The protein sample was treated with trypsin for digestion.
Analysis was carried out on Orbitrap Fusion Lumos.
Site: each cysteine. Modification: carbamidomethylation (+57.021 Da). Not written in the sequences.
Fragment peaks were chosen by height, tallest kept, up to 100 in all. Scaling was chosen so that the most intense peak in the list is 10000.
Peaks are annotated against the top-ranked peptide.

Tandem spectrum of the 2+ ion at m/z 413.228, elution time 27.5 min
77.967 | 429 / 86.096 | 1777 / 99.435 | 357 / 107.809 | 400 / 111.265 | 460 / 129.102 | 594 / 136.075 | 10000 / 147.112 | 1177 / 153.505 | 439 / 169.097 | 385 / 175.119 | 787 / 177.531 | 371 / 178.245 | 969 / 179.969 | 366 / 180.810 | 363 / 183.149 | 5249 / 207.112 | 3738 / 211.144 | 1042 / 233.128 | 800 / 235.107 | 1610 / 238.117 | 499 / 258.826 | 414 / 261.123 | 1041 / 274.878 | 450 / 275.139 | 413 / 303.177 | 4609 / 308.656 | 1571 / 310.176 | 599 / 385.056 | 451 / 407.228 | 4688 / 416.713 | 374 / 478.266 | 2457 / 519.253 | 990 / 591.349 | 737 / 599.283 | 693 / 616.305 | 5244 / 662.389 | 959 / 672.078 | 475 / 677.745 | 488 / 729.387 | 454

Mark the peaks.
86.096 is imm. L/I; 129.102 is y(1)-H2O; 136.075 is imm. Y; 147.112 is y(1); 169.097 is int AP; 207.112 is a(2); 233.128 is int PY-CO; 235.107 is b(2); 261.123 is int PY; 310.176 is y(2); 407.228 is y(3); 478.266 is y(4); 591.349 is y(5); 662.389 is y(6)

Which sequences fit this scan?
YAIAPYK (confidence 99%)

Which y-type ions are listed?
y1, y2, y3, y4, y5 and y6.

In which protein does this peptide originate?
Alpha-2-macroglobulin (CLI71_08720, A0A2A6EEH8), residues 756 to 762 (not unique: other genes encoding it, 10).